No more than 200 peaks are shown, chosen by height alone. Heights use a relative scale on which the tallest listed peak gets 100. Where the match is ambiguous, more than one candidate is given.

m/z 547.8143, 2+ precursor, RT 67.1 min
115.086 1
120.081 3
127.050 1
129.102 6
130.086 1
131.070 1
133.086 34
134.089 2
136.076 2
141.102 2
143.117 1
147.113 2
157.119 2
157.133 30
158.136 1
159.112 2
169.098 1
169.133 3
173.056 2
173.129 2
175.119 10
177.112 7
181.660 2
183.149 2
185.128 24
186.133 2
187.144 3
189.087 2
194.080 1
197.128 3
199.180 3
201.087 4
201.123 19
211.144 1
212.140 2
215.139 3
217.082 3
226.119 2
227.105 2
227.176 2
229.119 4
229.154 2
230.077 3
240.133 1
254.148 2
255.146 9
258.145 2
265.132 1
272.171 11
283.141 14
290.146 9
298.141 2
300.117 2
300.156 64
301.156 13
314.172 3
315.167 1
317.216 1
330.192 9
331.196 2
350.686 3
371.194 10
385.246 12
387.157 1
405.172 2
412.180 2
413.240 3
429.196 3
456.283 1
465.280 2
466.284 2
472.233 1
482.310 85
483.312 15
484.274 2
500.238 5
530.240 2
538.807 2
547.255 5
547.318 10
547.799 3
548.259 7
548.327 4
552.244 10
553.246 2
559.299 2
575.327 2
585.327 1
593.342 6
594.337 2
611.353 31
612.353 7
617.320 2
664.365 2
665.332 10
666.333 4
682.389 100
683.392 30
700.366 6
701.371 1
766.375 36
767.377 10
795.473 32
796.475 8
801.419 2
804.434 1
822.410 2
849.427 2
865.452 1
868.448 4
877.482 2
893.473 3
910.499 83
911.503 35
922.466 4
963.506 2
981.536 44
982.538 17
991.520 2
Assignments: y1+ (175.119); y2+ (272.171); y4+ (482.310); y5+ (611.353); y6+ (682.389); y7+ (795.473); y8+ (910.499); y9+ (981.536); b2+ (185.128); b3+ (300.156); b4+ (413.240); b5+ (484.274); y2-NH3+ (255.146); y4-NH3+ (465.280); y5-H2O+ (593.342); y8-NH3+ (893.473); a2+ (157.133); a4+ (385.246); a5+ (456.283); precursor-H2O++ (538.807); int PL-CO (183.149); int AE (201.087); int DI-CO (201.123); int PL (211.144); int EP (227.105); int DI (229.119); int AEP (298.141); int IAE (314.172); int ADIA (371.194); int DIAE (429.196); a2+ isotope (158.136); b2+ isotope (186.133); b3+ isotope (301.156); y4+ isotope (483.312); y5+ isotope (612.353); y6+ isotope (683.392); y7+ isotope (796.475); y8+ isotope (911.503); y9+ isotope (982.538)
Putative peptide: IADIAEPLPR (confidence 99%)
Modifications: none; Chemical formula: C49H83N13O15; Monoisotopic mass: 1093.6132 Da; Error: +0.8 ppm; Bonds covered: 8 of 9; Protein: Aminopeptidase N (pepN, L7N655)

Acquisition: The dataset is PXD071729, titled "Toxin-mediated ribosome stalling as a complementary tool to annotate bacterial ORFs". Taxon: Mycobacterium tuberculosis H37Rv. Proteolytic enzyme: trypsin. Mass spectrometer: Orbitrap Eclipse.